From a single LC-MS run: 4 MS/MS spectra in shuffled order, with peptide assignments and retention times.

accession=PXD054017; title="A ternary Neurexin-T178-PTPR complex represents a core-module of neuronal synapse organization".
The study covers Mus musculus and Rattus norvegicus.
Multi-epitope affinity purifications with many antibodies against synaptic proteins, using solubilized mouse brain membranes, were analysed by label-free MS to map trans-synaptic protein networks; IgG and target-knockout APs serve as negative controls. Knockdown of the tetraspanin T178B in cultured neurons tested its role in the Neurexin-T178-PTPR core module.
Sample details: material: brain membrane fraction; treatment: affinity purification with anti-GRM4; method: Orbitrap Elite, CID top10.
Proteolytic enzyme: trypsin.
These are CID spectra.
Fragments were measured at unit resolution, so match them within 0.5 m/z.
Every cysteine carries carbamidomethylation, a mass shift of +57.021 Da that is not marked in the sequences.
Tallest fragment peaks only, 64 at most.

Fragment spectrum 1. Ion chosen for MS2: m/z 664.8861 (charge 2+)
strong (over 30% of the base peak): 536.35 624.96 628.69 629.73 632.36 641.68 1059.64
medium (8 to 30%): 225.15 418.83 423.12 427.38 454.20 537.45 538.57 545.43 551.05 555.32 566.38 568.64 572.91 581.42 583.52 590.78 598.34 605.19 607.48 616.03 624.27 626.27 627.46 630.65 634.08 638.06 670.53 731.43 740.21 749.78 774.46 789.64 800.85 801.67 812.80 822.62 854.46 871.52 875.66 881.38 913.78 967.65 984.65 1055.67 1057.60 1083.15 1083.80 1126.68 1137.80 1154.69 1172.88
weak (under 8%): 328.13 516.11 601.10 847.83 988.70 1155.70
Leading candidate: RIALTDNSLVAR 0.99
Ion assignments: 1059.64 y10, 1154.69 b11, 670.53 b6, 875.66 y8, 871.52 b8, 967.65 b9-NH3, 984.65 b9, 1172.88 y11, 1083.80 b10, 545.43 y5, 854.46 b8-NH3, 1055.67 a10, 774.46 y7, 1137.80 b11-NH3, 555.32 b5, 988.70 y9
RT (min): 41.4

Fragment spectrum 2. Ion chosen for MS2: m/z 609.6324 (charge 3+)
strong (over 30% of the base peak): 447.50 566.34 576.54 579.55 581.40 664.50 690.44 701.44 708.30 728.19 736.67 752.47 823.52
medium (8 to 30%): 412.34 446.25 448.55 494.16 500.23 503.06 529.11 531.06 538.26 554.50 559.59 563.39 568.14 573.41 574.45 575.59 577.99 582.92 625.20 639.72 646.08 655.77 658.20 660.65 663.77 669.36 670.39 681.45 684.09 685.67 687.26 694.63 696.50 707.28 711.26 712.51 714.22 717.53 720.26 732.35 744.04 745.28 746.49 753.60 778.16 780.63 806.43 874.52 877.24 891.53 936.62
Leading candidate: GSQNINNYLAWYQQK 0.90; ASQNVYNNIAWYQQK 0.10
Another sequence also explains some of the peaks.
Ion assignments for the first candidate: 823.52 y6, 752.47 y5, 566.34 y4, 664.50 y10++, 891.53 b8, 936.62 y7, 446.25 b8++, 500.23 b5, 778.16 y12++, 503.06 b9++, 806.43 y6-NH3, 753.60 y5 isotope
RT (min): 59.0

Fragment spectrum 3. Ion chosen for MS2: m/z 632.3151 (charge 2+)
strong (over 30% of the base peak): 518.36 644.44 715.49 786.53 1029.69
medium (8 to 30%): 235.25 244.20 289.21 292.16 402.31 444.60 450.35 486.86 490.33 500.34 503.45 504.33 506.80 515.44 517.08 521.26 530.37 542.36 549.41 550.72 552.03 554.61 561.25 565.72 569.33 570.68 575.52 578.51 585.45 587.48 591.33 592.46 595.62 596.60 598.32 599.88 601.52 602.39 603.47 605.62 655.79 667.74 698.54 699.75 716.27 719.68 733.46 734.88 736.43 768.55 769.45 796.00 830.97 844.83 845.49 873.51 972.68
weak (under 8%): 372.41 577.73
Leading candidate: YAGWAANQINR 0.99
Ion assignments: 786.53 y7, 715.49 y6, 644.44 y5, 1029.69 y9, 450.35 a4, 515.44 y9++, 530.37 y4, 402.31 y3, 486.86 y8++, 549.41 b5, 289.21 y2, 602.39 b6-H2O, 972.68 y8, 845.49 b8-NH3, 235.25 b2, 292.16 b3, 769.45 y7-NH3
RT (min): 39.7

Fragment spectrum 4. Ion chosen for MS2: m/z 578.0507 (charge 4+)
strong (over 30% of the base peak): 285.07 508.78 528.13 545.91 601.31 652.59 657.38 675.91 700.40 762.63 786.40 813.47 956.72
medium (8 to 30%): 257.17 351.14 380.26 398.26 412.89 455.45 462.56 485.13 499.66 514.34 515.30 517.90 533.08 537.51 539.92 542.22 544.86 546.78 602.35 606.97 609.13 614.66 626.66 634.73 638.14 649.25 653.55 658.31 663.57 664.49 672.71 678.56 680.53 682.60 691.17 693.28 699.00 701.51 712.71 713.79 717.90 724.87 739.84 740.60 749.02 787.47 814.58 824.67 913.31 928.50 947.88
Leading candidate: HFISGDEPKEKLDLVSYFGK 0.99
Ion assignments: 601.31 y5, 956.72 y17++, 700.40 y6, 675.91 y18+++, 508.78 y13+++, 786.40 b7, 657.38 b6, 762.63 y13++, 285.07 b2, 813.47 y7, 514.34 y4, 351.14 y3, 749.02 b13++, 602.35 y5 isotope, 542.22 b5, 701.51 y6 isotope, 380.26 b3-H2O, 787.47 b7 isotope, 913.31 y16++, 658.31 b6 isotope, 928.50 y8, 814.58 y7 isotope, 257.17 a2, 398.26 b3, 485.13 b4, 515.30 y4 isotope
RT (min): 57.3